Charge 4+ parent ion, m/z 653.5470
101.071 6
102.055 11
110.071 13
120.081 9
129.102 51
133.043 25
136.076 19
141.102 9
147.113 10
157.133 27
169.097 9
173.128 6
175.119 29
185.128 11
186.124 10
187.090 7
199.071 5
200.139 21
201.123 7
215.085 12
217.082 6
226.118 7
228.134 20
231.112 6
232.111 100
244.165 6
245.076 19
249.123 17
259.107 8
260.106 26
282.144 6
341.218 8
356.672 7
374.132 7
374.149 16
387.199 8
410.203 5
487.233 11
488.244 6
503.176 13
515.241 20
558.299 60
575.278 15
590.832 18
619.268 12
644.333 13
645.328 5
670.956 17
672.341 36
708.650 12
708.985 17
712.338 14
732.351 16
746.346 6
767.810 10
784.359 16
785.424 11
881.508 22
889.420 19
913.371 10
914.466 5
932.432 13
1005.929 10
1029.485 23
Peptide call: C[Carbamidomethyl]VNLIGKYQC[Carbamidomethyl]AC[Carbamidomethyl]NPGYHSTPDR as its M+1 isotope
Certainty: 0.90
Modifications: carbamidomethylation on C1, carbamidomethylation on C10 and carbamidomethylation on C12; Formula: C109H168N34O35S3; Species: Homo sapiens; Measured neutral mass: 2610.159 Da (M+1 peak); Stretches of unproven order: C1-V2, G6-K7, Y8-Q9, C10-N13, P14-Y16, P20-D21
Labelled peaks: y1 +R = 175.119, y3 +PD = 387.199, y4 +T = 488.244, y5 +S = 575.278, y6 +H = 712.338, y6(2+) = 356.672, y9(2+) +PGY = 515.241, y13(2+) = 767.810, y15(2+) +YQ = 913.371, y17(2+) +GK = 1005.929, y17(3+) = 670.956, y18(3+) +I = 708.650, y19(3+) +L = 746.346, y20(3+) +N = 784.359, b2 +C[Carbamidomethyl]V = 260.106, b3 +N = 374.149, b4 +L = 487.233, a1 = 133.043, a2 = 232.111, int GK = 186.124, int NL-28 = 200.139, int NL = 228.134, int NLI = 341.218, Imm-Q = 101.071, Imm-H = 110.071, Imm-Y = 136.076, y18(3+)+i = 708.985

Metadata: The biological material was derived from Homo sapiens. Protein digestion was performed with trypsin. Fragmentation | HCD.